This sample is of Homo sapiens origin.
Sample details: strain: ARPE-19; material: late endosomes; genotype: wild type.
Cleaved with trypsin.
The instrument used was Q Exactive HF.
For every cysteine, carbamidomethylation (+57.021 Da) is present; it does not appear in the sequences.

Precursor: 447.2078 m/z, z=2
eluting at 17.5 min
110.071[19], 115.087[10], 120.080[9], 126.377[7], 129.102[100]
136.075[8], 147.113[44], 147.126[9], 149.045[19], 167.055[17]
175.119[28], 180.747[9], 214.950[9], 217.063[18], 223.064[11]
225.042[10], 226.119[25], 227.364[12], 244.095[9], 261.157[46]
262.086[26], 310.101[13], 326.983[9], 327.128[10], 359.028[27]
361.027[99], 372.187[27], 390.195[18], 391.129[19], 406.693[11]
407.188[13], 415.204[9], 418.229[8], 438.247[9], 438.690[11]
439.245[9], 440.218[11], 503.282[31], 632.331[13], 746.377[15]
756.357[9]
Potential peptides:
- M(ox)NELENK | 90%
Modifications: oxidation on M1
Error: +5.6 ppm
Backbone bonds with an ion: 6 of 6
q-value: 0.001
Species: Homo sapiens
Measured neutral mass: 892.401 Da
Order not fixed by the main ion series: none
Marked peaks: 147.113 = y1; 261.157 = y2; 390.195 = y3; 503.282 = y4; 632.331 = y5; 746.377 = y6; 262.086 = b2; 391.129 = b3; 129.102 = y1-H2O; 372.187 = y3-H2O; 327.128 = b3-CH4SO; 415.204 = prec-CH4SO++; 438.690 = prec-NH3++